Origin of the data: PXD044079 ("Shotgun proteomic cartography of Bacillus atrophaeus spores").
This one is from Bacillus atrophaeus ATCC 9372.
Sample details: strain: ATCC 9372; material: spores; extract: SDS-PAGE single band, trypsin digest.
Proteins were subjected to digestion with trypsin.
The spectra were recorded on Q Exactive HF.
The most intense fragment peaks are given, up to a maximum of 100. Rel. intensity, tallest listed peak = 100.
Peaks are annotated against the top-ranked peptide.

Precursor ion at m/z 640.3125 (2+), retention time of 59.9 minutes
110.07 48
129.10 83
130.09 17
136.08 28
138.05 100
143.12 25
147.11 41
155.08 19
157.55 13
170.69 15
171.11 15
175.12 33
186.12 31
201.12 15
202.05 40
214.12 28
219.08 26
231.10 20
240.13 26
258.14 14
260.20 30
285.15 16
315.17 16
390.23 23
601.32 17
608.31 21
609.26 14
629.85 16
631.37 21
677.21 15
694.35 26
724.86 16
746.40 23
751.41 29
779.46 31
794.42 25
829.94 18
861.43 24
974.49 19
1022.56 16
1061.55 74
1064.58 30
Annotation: y1-H2O at 129.10; y1-NH3 at 130.09; y1 at 147.11; b2-CH4SO at 155.08; b2 at 219.08; y4 at 390.23; parent-CH4SO^2 at 608.31; y6 at 631.37; y7 at 746.40; y8 at 861.43; y10 at 1061.55
Best candidate: AM[+15.9949]SLDDLQAATK - 99%
Mods: oxidation on M2 | Monoisotopic mass: 1278.6126 Da | Precursor error: -1.7 ppm | Intensity explained: 32% | Bond coverage: 6 of 11 | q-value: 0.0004 | Protein: HTH cro/C1-type domain-containing protein (BATR1942_06255, A0ABM5LWZ9) | Residues: 16-27 | Neutral mass: 1278.610 Da | Order taken from the database: A1-M2, S3-L4, L7-Q8, A9-T11